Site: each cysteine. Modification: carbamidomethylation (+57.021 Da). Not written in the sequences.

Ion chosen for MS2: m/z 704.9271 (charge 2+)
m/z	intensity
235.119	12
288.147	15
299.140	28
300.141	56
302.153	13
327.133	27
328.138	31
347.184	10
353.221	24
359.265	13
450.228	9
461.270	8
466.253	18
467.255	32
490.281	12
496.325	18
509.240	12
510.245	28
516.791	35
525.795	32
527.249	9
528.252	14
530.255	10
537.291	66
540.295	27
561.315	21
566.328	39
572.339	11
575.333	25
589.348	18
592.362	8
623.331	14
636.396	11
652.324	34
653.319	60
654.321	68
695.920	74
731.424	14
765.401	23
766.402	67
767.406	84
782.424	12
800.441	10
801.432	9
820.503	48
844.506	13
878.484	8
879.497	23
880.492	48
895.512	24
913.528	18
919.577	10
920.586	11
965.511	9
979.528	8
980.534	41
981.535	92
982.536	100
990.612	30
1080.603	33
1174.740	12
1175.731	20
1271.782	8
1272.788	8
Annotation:
359.27 → y_3
496.33 → y_4
820.50 → y_7
919.58 → y_8
990.61 → y_9
1174.74 → y_11
1271.78 → y_12
636.40 → y_12²⁺
235.12 → b_2
490.28 → b_5
589.35 → b_6
800.44 → b_8
913.53 → b_9
525.80 → b_10²⁺
575.33 → b_11²⁺
288.15 → b_3-H2O
782.42 → b_8-H2O
895.51 → b_9-H2O
516.79 → b_10-H2O²⁺
566.33 → b_11-H2O²⁺
695.92 → prec-H2O²⁺
353.22 → PAIA internal
561.32 → PNIHV internal
920.59 → y_8 isotope
1272.79 → y_12 isotope
Best candidate: HPAIAVPNIHVIK
Probability: 0.99
Calculated mass: 1407.8351 Da | Error: +3.3 ppm | Cleavages seen: 9 of 12 | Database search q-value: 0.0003 | Observed mass: 1407.840 Da | Stretches of unproven order: A3-I4, P7-N8, I12-K13

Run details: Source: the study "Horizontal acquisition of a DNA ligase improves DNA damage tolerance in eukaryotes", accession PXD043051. The sample was sourced from Adineta vaga. The sample: material: whole animal soluble protein extract. Cleavage enzyme: trypsin. For these measurements the instrument was timsTOF Pro.